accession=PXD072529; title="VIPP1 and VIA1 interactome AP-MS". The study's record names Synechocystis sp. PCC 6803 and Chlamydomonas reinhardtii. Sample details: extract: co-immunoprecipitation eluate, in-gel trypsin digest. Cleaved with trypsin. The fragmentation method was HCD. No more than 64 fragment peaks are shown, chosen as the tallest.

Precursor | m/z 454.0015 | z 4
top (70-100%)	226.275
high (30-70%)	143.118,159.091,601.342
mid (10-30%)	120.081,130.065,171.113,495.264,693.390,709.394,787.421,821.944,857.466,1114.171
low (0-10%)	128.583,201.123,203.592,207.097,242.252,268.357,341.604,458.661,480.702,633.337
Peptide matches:
1) AVEQVRPVFWSNRPK - strong
Mods: none | Theoretical neutral mass: 1811.9795 Da | Intensity explained: 48% | Cleavages seen: 4 of 14 | Protein match: methylenetetrahydrofolate reductase (NADH) (CHLRE_10g433600v5, A0A2K3DA10) | Location: 325-339 | Protein's organism: Chlamydomonas reinhardtii | Observed mass: 1811.977 Da
Annotation: 601.342 is y5, 787.421 is y6 +W, 693.390 is y11++, 821.944 is y13++ +EQ, 171.113 is b2 +AV, 143.118 is a2, 120.081 is F immonium, 159.091 is W immonium